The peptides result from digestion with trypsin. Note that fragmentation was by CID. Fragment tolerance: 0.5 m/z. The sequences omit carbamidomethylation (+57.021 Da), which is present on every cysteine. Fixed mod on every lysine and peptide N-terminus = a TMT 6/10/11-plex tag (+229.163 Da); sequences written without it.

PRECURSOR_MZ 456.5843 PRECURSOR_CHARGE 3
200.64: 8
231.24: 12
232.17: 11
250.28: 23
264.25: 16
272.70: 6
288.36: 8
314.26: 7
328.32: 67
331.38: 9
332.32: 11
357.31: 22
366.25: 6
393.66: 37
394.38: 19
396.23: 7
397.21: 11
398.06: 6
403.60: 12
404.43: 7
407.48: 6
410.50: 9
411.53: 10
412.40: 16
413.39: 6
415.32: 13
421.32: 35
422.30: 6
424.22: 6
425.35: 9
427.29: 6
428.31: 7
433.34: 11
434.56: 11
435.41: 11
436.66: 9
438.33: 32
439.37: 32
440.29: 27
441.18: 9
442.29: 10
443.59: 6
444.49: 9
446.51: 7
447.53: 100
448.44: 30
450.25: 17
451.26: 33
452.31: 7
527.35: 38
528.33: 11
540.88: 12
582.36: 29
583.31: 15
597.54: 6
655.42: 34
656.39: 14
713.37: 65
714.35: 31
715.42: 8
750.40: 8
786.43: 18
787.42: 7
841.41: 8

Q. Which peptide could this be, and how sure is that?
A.
- TPVQMMYLR (prob. 0.99)

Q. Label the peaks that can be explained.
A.
  288.36 y2
  328.32 b4²⁺
  331.38 b1
  357.31 y5²⁺
  393.66 b5²⁺
  421.32 y6²⁺
  428.31 b2
  451.26 y3
  452.31 y3 isotope
  527.35 b3
  528.33 b3 isotope
  540.88 b7²⁺
  582.36 y4
  597.54 b8²⁺
  655.42 b4
  656.39 b4 isotope
  713.37 y5
  714.35 y5 isotope
  786.43 b5
  787.42 b5 isotope
  841.41 y6